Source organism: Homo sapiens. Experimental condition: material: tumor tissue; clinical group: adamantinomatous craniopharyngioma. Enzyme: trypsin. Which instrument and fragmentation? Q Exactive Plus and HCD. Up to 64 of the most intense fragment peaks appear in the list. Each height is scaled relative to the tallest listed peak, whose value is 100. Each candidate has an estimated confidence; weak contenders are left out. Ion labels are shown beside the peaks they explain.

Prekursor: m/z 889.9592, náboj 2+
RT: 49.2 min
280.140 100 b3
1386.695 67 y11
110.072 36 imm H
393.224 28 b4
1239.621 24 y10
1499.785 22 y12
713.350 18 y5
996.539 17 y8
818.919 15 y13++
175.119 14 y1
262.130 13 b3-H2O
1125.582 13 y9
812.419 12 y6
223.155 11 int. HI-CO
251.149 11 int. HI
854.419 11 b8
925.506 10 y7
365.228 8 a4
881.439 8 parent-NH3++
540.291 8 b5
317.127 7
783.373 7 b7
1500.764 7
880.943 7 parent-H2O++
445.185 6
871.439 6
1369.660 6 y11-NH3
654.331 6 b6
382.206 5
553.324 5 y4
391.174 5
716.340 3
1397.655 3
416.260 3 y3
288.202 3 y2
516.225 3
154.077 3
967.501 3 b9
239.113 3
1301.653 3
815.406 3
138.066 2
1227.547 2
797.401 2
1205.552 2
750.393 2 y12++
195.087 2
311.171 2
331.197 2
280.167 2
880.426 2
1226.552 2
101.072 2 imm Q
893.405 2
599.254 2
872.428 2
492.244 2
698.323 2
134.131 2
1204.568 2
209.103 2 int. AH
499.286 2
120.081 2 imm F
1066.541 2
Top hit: AAHIFNEALVC[Carbamidomethyl]HQIR
Match confidence: 0.99
Other possibilities: none in contention
Mods: carbamidomethylation on C11
Matched intensity: 84%
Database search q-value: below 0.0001
Source protein: Unconventional myosin-Ib (MYO1B, O43795)
Organism: Homo sapiens